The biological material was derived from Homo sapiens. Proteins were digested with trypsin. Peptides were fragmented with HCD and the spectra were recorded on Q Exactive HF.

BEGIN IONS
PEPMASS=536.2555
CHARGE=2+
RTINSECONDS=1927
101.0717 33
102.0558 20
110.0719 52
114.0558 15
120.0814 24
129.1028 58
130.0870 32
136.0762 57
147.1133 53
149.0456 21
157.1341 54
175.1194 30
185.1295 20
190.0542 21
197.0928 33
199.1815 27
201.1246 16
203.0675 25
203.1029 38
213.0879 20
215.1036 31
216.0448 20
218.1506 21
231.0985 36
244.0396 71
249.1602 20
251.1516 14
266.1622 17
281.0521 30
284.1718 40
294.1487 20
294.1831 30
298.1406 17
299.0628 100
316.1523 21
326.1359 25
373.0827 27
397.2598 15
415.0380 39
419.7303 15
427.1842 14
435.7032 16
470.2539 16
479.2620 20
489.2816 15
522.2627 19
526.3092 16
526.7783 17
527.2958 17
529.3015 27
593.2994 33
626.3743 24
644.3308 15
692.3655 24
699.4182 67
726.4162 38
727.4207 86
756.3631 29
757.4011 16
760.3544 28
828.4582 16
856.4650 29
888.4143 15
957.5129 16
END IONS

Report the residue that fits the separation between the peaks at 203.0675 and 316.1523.
The difference is 113.0848, which corresponds to leucine or isoleucine (L/I), residue mass 113.0841.

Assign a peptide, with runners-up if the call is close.
SDLYAVEM(ox)K
Match confidence: 99%

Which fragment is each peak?
* 102.0558 = imm(E)
* 129.1028 = y1-H2O
* 130.0870 = y1-NH3
* 136.0762 = imm(Y)
* 147.1133 = y1
* 203.0675 = b2
* 294.1487 = y2
* 298.1406 = b3-H2O
* 316.1523 = b3
* 522.2627 = y4
* 529.3015 = y5-CH4SO
* 593.2994 = y5
* 692.3655 = y6-CH4SO
* 756.3631 = y6
* 760.3544 = b7-H2O

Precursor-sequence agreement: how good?
Calculated m/z 536.2550 implies an error of +1.0 ppm.

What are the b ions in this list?
b2 and b3.

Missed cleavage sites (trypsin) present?
It has none.